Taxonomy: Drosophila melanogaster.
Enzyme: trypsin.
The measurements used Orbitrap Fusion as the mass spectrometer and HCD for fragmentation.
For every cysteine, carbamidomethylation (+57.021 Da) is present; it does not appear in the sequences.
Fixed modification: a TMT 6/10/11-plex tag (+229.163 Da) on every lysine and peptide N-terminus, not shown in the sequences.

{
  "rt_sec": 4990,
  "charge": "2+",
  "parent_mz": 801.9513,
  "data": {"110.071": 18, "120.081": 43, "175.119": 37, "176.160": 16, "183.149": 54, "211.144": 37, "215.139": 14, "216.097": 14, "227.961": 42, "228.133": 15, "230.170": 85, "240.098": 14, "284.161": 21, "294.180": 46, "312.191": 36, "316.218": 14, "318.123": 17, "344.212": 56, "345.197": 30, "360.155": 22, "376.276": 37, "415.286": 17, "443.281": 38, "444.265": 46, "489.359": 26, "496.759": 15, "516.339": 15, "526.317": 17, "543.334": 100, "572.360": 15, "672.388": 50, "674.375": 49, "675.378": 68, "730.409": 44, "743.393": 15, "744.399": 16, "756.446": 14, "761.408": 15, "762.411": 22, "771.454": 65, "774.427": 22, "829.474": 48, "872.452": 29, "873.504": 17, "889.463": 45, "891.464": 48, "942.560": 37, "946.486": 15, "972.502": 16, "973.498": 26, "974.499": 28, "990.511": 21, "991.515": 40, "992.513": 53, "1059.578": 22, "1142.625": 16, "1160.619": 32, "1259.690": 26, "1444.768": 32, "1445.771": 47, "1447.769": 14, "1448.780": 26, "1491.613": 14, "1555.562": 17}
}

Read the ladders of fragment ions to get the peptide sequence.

Taking the precursor at m/z 801.9513 with its charge of 2+, we get a neutral mass of 1601.888 Da.

y-ion series, C-terminus onward, starting at 19.018 (water plus a proton):
y1 175.119: +156.101 = R
y? 774.427: +599.308 = unidentified residues
y? 873.504: +99.077 = V
y? 1059.578: +186.074 = W
y? 1160.619: +101.041 = T
y? 1259.690: +99.071 = V
Subtract the last y ion from the whole peptide (MH+): 343.21 = N with the terminal +229.16

We read the b series from the N-terminus, starting from a proton (1.007):
b1 344.212: +343.205 = N with the terminal +229.16
b2 443.281: +99.069 = V
b4 730.409: +287.128 = a gap, perhaps M + R, or T + W
b5 829.474: +99.065 = V
b6 942.560: +113.086 = L/I

The complement of y 175.119 lies 486.22 from b 942.560: unidentified residues

Partial sequence: NVTWVL[486.22]R. Mass does not tell L from I, so L stands for either.

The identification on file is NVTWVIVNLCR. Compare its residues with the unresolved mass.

486.22 Da is VNLC[+57.0215], whose residues add up to 486.226.
Peptide mass: 1601.891 Da (calculated).

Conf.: almost certain
Identified fragments: 175.12 y1; 230.17 intact tag; 316.22 a1; 318.12 y2-NH3; 344.21 b1; 415.29 a2; 443.28 b2; 516.34 a3; 526.32 b3-H2O; 730.41 b4; 774.43 y6; 829.47 b5; 873.50 y7; 942.56 b6; 1059.58 y8; 1160.62 y9; 1259.69 y10